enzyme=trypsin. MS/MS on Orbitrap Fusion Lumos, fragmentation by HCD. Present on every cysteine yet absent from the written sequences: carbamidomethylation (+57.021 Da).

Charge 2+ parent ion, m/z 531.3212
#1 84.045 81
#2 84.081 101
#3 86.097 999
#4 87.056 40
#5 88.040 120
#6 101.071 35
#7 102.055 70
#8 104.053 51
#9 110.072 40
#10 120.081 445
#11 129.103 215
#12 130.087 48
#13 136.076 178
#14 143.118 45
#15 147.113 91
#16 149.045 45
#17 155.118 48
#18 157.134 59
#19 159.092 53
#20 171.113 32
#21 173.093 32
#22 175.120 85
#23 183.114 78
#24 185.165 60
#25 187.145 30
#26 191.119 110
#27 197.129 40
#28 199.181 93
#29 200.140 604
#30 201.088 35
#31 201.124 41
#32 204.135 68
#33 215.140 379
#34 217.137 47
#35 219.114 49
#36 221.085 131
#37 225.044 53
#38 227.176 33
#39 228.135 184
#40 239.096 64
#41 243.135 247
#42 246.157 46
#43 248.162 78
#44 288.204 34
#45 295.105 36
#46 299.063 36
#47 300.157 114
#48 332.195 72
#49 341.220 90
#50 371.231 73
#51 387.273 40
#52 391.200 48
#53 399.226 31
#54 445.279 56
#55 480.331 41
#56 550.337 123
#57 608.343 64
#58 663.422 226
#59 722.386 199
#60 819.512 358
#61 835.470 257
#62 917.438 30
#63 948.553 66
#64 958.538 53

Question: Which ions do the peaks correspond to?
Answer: Imm-E-H2O (84.045) | Imm-L/I (86.097) | Imm-E (102.055) | Imm-Y (136.076) | y1 (175.120) | a2 (215.140) | b2 (243.135) | y2 (288.204) | b3 (300.157) | a4 (371.231) | y3 (387.273) | b4 (399.226) | y4 (550.337) | y5 (663.422) | y7 (819.512) | y8 (948.553)

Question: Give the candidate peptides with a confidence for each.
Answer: LEGVLYVIR
Assignment confidence: 99%
Likely co-fragmented peptide: NLLNYLQGK, charge 2, m/z 531.80; its peaks: y1 (147.113) | y2 (204.135) | b2 (228.135) | y3 (332.195) | b3 (341.220) | y4 (445.279) | y5 (608.343) | y6 (722.386) | y7 (835.470)